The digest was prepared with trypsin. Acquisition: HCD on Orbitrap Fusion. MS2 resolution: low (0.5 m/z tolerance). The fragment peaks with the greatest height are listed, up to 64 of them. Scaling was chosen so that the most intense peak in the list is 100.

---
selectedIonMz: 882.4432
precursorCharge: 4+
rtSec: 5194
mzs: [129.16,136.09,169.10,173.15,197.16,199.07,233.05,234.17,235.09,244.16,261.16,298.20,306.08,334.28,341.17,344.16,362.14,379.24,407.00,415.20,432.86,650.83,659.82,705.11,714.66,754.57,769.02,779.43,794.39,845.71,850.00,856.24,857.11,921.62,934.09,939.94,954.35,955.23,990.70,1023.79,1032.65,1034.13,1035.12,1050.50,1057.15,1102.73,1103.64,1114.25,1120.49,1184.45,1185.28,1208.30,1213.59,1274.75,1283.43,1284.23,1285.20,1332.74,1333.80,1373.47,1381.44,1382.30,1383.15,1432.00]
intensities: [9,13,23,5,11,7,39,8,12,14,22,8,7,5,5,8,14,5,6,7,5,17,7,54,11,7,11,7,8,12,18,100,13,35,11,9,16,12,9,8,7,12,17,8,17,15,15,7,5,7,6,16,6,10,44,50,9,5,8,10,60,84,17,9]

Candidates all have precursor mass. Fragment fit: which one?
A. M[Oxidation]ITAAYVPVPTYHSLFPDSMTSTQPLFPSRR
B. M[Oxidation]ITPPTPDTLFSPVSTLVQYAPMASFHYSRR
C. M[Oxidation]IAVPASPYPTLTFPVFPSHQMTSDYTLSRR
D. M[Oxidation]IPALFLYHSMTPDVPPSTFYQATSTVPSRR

A, peptide M[Oxidation]ITAAYVPVPTYHSLFPDSMTSTQPLFPSRR. The counts of b and y ions that match are 18 for A, 9 for B, 2 for C and 5 for D.

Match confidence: 99%
Assigned peaks:
- 856.24: y22³⁺
- 1381.44: y24²⁺
- 1283.43: y22²⁺
- 233.05: a2
- 921.62: y24³⁺
- 261.16: b2
- 954.35: y25³⁺
- 1102.73: y19²⁺
- 362.14: b3
- 136.09: imm Y
- 1034.13: y18²⁺
- 934.09: y16²⁺
- 990.70: y17²⁺
- 344.16: b3-H2O
- 754.57: y13²⁺
- 1184.45: y20²⁺
- 415.20: b4-H2O
- 1213.59: b22²⁺
- 1332.74: y23²⁺